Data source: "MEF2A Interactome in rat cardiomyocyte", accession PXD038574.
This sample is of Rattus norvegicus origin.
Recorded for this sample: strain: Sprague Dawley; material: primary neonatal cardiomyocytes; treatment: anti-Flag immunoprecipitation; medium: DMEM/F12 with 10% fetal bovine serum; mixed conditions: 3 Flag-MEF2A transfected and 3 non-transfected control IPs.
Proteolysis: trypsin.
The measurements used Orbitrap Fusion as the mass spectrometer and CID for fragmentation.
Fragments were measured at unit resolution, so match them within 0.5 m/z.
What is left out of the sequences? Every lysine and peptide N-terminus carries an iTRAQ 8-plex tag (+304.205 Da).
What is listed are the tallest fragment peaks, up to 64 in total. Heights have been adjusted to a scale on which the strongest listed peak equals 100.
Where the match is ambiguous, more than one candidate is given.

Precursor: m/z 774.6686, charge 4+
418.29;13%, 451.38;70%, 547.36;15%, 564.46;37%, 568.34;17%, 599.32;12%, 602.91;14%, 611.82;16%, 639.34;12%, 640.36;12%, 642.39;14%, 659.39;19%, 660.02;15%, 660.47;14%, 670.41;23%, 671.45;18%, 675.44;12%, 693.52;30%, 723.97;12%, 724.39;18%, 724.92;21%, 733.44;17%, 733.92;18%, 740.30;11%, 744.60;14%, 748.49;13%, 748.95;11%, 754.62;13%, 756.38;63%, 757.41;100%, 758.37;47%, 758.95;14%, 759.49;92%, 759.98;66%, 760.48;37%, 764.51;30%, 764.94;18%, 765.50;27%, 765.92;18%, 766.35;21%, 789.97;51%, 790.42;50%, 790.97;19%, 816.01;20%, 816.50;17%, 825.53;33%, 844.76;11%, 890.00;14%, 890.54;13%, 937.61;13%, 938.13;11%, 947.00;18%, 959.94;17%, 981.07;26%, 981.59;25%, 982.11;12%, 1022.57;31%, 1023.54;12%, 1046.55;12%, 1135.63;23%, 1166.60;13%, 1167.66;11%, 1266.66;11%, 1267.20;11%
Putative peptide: LEGDSTDLSDQIAELQAQIAELK (99%)
Modifications: only the fixed ones; Formula: C119[13C]14H223N33[15N]2O48; Monoisotopic mass: 3094.6495 Da; Precursor error: -1.4 ppm; Explained intensity: 37%; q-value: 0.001; Source protein: Myosin-9 (Myh9, Q62812); Location: 1053-1075; Observed mass: 3094.645 Da
Fragment ions: 418.29 is b1 | 451.38 is y1 | 547.36 is b2 | 564.46 is y2 | 675.44 is y3-H2O | 693.52 is y3 | 723.97 is y10^2 | 733.44 is b11^2 | 759.49 is y11^2 | 764.51 is y4 | 789.97 is b12^2 | 816.01 is y12^2 | 825.53 is b13^2 | 890.00 is b14^2 | 937.61 is y14^2 or b15-H2O^2 | 981.07 is y15^2 | 1022.57 is b7 | 1023.54 is b7+i | 1135.63 is b8 | 1166.60 is b19^2